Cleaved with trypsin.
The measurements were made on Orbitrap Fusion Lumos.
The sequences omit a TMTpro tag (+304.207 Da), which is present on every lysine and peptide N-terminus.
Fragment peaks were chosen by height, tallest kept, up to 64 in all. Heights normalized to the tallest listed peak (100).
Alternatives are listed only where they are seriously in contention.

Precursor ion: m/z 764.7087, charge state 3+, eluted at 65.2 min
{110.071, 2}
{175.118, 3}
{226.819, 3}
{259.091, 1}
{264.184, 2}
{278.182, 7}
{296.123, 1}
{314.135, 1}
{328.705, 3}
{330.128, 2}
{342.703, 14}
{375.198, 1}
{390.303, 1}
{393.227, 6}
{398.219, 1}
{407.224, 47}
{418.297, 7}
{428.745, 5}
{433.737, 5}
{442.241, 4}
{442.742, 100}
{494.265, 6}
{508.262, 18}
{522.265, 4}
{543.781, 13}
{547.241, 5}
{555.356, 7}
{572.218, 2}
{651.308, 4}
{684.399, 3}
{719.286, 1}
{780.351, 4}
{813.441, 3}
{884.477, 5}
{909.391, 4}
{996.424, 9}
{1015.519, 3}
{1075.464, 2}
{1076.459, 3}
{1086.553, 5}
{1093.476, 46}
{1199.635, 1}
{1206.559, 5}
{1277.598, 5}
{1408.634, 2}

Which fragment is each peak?
175.12 (y1 +R); 375.20 (y3 +AE); 522.27 (y4 +F); 651.31 (y5 +E); 780.35 (y6 +E); 909.39 (y7 +E); 996.42 (y8 +S); 1093.48 (y9 +P); 547.24 (y9++); 1206.56 (y10 +L); 1277.60 (y11 +A); 1408.63 (y12 +M); 418.30 (b1 +L); 555.36 (b2 +H); 278.18 (b2++); 684.40 (b3 +E); 342.70 (b3++); 813.44 (b4 +E); 407.22 (b4++); 884.48 (b5 +A); 442.74 (b5++); 1015.52 (b6 +M); 508.26 (b6++); 1086.55 (b7 +A); 543.78 (b7++); 1199.64 (b8 +L); 1075.46 (y9-H2O); 1076.46 (y9-NH3); 398.22 (b4-H2O++); 433.74 (b5-H2O++); 390.30 (a1); 259.09 (int EE); 296.12 (int PSE-H2O); 314.14 (int PSE); 330.13 (int EEA); 572.22 (int PSEEE); 719.29 (int PSEEEF); 110.07 (imm(H))

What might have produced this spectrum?
LHEEAMALPSEEEFAER 99%

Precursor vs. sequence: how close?
Taking 764.7094 as the calculated m/z, the error equals -1.0 ppm.

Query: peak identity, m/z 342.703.
m/z 342.703, ion b3++, the first 3 residues (LHE), charge 2+.

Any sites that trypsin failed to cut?
No missed cleavages.

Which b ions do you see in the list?
b1, b2, b3, b4, b5, b6, b7 and b8.